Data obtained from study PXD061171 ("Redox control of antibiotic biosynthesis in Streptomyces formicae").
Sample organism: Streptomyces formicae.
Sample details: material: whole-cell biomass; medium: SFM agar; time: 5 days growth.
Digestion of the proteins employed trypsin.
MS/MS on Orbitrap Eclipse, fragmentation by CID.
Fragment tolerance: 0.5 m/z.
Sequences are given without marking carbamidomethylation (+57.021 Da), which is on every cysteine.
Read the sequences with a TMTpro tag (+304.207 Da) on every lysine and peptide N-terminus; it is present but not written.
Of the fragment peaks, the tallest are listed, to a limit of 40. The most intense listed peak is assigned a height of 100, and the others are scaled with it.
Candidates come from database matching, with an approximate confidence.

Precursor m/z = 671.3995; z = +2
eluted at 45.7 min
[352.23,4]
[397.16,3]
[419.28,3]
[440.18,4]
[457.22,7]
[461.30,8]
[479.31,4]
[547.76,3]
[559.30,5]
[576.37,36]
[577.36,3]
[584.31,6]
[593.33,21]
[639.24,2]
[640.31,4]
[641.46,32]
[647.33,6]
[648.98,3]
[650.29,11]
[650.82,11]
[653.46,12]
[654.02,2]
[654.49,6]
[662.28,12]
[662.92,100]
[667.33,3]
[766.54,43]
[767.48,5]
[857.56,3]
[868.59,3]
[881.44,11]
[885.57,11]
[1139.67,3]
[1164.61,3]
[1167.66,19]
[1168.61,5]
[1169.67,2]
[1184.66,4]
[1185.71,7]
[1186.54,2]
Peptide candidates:
- RDVPLPGQR, 99%
Formula: C52[13C]7H101N17[15N]2O16
Share of listed intensity explained: 46%
Bonds covered: 5 of 8
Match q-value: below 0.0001
Precursor neutral mass: 1340.784 Da
Marked peaks: y4-17 at 440.18, y4 at 457.22, b1 at 461.30, b2-17 at 559.30, b2 at 576.37, b2 iso1 at 577.36, a3 at 647.33, y6-17 at 650.29, precursor-18^2 at 662.28, y6 at 667.33, y7 at 766.54, y7 iso1 at 767.48, a5 at 857.56, b5-17 at 868.59, y8 at 881.44, b5 at 885.57, a8 at 1139.67, b8 at 1167.66, b8 iso1 at 1168.61